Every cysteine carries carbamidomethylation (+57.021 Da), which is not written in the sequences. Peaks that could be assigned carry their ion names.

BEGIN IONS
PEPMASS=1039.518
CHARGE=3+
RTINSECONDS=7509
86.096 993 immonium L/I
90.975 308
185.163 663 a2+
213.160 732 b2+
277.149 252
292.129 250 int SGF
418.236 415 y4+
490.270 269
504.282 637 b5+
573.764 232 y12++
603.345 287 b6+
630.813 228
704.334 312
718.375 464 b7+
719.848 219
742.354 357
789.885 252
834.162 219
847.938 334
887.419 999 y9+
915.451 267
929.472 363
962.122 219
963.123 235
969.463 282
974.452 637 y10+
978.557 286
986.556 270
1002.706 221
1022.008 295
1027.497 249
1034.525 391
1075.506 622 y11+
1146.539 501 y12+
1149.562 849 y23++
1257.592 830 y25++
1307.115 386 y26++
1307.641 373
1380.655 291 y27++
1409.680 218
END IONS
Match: LVSGFVDTPATAAETLVYLATSPDAADVSGR plus a sodium ion in place of a proton (+21.982 Da), site not determined
P(correct): 40%
Precursor neutral mass: 3115.532 Da

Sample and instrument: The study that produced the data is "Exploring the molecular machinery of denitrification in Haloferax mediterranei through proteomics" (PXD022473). Sample from Haloferax mediterranei ATCC 33500. Conditions of this sample: strain: R-4 (ATCC 33500); material: membrane fraction (detergent micelles); genotype: wild type; treatment: anaerobic with 50 mM nitrate (denitrifying); time: 6 days anaerobic incubation; medium: 20% salt water with 0.5% yeast extract; extract: Triton X-100 solubilised membrane proteins; method: reversed-phase peptide LC, positive ESI QTOF, Auto MS/MS. Peptides were generated by digestion with trypsin. The fragmentation method was CID.